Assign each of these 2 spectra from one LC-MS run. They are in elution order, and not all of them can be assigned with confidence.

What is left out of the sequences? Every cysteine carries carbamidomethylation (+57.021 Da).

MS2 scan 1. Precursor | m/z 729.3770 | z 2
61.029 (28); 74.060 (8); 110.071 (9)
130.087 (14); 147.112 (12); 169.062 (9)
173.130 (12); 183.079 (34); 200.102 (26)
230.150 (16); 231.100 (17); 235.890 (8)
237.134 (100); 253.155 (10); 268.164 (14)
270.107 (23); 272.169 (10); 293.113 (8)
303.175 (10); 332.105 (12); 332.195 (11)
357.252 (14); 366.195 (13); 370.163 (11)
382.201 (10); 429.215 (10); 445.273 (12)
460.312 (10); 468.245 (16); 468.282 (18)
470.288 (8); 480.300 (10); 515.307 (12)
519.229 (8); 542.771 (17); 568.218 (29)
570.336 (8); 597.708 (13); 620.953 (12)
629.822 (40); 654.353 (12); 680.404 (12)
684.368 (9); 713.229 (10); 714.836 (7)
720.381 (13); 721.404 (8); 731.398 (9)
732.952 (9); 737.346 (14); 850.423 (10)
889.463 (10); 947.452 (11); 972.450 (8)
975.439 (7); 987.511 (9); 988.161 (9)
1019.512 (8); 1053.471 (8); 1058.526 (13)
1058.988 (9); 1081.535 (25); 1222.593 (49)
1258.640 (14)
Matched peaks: 147.112 (y1+), 737.346 (y6+), 850.423 (y7+), 1058.526 (y9+), 1258.640 (y11+), 629.822 (y11++), 200.102 (b2+), 130.087 (y1-NH3+), 230.150 (y2-H2O+), 270.107 (b3-NH3+), 74.060 (imm(T)), 110.071 (imm(H))
Match: AQSLAHLDTCLTK
Confidence: 99%
Mods: only the fixed ones

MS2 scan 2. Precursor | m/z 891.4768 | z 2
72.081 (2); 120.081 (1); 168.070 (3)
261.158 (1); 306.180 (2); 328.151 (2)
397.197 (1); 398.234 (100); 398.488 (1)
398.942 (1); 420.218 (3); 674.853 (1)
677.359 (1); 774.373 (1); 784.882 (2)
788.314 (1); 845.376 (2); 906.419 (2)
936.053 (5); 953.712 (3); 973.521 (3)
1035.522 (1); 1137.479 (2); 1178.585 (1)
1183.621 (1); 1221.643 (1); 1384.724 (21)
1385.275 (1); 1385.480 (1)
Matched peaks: nothing assigned
Match: not identified

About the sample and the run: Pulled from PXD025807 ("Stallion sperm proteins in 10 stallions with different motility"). The sample analysed here came from Equus caballus. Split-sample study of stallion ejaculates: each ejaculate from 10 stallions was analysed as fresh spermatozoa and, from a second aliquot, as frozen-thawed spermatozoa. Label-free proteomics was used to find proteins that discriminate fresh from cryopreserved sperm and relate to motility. The sample: material: spermatozoa; method: reversed-phase UHPLC, positive ESI, Q-TOF, auto MS/MS, label-free. Peptides were produced with trypsin as the protease. The peptide ions were fragmented by CID.